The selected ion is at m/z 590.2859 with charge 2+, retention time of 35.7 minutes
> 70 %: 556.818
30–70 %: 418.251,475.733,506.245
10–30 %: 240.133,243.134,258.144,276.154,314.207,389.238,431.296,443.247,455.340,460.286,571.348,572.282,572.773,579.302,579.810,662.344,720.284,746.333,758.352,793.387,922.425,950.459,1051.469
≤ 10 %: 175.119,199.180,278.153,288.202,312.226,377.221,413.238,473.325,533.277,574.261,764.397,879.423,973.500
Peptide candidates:
1) KEEMSDTLAR	99%
Mods: none | Precursor error: -2.4 ppm | Explained intensity: 21% | Backbone bonds with an ion: 6 of 9 | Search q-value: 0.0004 | Precursor neutral mass: 1178.557 Da | Order not fixed by the main ion series: S5-D6, T7-A9
Assignments: y1 = 175.12 | y4 = 460.29 | y6 = 662.34 | y7 = 793.39 | y8 = 922.43 | y9 = 1051.47 | b2 = 258.14 | b6 = 720.28 | b2-H2O = 240.13

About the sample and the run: Protein cleavage by trypsin. The spectra come from LTQ Orbitrap Velos, and fragmentation was by CID.